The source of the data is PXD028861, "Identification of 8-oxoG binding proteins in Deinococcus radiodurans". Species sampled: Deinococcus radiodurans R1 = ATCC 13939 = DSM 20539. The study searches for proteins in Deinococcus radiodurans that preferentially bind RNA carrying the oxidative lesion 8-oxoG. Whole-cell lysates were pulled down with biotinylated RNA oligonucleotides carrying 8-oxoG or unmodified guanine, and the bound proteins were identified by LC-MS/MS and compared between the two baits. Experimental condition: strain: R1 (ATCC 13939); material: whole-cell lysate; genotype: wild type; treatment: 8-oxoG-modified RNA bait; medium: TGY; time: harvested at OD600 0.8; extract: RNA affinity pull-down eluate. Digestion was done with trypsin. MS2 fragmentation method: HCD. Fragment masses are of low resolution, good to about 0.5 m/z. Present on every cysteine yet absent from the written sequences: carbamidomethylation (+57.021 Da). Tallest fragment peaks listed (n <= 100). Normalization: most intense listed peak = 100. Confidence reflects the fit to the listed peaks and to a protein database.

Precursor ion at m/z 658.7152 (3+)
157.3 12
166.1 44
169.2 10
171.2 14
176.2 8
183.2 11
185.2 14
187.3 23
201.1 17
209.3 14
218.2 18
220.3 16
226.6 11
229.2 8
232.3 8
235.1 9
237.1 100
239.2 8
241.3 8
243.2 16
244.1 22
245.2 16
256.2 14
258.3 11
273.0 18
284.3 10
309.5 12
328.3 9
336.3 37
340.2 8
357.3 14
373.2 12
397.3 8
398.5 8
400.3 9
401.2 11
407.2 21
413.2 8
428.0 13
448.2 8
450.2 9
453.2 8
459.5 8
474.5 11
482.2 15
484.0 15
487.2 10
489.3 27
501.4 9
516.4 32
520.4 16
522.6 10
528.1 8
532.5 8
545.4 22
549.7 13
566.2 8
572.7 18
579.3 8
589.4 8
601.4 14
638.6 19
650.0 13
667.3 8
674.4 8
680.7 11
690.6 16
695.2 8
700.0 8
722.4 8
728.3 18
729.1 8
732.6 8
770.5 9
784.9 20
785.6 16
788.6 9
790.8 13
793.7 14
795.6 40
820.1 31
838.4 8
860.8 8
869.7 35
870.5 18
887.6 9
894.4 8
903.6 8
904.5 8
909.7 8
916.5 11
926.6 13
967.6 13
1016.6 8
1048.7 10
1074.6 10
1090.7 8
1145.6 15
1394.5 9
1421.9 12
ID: VHVALSYRPPAGPLGAAVAK
ID confidence: 99%
Modified residues: none | Chemical formula: C91H148N26O23 | Error: +1.4 ppm | Explained intensity: 26% | Bonds covered: 9 of 19 | Protein match: Coenzyme Q-binding protein COQ10 START domain-containing protein (DR_2377, Q9RRV8) | Position in protein: 171-190 | Organism: Deinococcus radiodurans | Stretches of unproven order: V1-H2, S6-Y7, A11-L14, G15-V18, A19-K20
Annotated peaks: y2 at 218.2 | y6 at 516.4 | y10^2+ at 428.0 | y12 at 1048.7 | y17^2+ at 820.1 | y18^2+ at 869.7 | b2 at 237.1 | b3 at 336.3 | b4 at 407.2 | b5 at 520.4 | b7 at 770.5 | b8 at 926.6 | b6-H2O at 589.4 | b8-NH3 at 909.7 | a2 at 209.3